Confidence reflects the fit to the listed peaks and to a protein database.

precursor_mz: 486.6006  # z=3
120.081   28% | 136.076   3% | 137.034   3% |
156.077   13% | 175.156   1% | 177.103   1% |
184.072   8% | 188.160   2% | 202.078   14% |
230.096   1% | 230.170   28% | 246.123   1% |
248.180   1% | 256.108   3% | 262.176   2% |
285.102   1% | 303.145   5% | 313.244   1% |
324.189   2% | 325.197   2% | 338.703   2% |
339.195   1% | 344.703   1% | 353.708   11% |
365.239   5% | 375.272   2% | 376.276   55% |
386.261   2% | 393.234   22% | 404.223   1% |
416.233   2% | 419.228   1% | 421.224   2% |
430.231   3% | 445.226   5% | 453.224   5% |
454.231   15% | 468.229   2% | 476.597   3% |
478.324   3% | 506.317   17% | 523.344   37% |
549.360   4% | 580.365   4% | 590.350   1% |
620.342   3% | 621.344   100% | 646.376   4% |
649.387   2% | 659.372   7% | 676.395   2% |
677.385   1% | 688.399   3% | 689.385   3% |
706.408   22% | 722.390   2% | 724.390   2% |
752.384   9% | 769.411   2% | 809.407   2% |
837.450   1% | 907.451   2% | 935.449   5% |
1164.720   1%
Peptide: [TMT6plex]-YLDMGS[Dehydrated]GFK[TMT6plex] (high)
Backbone bonds with an ion: 8 of 8
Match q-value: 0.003
Neutral mass: 1456.780 Da
Peaks accounted for:
* 120.081 = F immonium
* 136.076 = Y immonium
* 184.072 = internal GS[Dehydrated]G
* 230.170 = whole tag
* 262.176 = y2^2
* 325.197 = y4^2
* 344.703 = y5-H2O^2
* 353.708 = y5^2
* 365.239 = a1
* 376.276 = y1
* 393.234 = b1
* 419.228 = y6^2
* 468.229 = y7-NH3^2
* 478.324 = a2
* 506.317 = b2
* 523.344 = y2
* 580.365 = y3
* 621.344 = b3
* 649.387 = y4
* 688.399 = y5-H2O
* 689.385 = y5-NH3
* 706.408 = y5
* 724.390 = a4
* 752.384 = b4
* 809.407 = b5
* 837.450 = y6
* 907.451 = a7
* 935.449 = b7

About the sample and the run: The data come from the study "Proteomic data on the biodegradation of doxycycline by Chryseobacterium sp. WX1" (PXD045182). The sample was prepared from Chryseobacterium sp. P567. Recorded for this sample: strain: WX1; material: cells; time: 24 h; medium: doxycycline degradation medium. Digest: trypsin. The measurements used Orbitrap Exploris 480 as the mass spectrometer and HCD for fragmentation.